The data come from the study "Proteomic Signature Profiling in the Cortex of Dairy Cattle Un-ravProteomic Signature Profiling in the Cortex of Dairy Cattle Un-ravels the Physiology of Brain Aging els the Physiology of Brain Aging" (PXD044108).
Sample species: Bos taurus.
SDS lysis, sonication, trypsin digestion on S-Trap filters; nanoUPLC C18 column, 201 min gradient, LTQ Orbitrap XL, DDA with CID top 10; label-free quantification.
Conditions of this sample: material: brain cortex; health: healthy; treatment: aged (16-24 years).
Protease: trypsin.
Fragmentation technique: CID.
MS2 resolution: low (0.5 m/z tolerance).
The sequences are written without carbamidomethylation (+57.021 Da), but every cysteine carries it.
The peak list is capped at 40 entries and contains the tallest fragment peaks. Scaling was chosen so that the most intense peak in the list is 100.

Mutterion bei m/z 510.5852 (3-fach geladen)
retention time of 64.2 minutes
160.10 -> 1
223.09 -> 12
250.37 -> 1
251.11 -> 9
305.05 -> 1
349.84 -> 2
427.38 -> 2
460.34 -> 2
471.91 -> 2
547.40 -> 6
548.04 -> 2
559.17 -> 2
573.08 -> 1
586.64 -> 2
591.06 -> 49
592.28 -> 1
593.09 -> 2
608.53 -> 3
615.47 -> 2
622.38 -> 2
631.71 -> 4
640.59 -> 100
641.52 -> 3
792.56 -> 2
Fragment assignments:
mz,ion
547.40,y10++
591.06,y11++
640.59,y12++
251.11,b2+
223.09,a2+ or y4++
Call: SYVSSSEM(ox)VVGGRR, 90%
Chemical formula: C62H104N20O23S
Theoretical neutral mass: 1528.7304 Da
Precursor error: +2.2 ppm
Share of listed intensity explained: 83%
Cleavages seen: 3 of 13
Neutral mass: 1528.734 Da
Order taken from the database: S1-Y2, S5-R14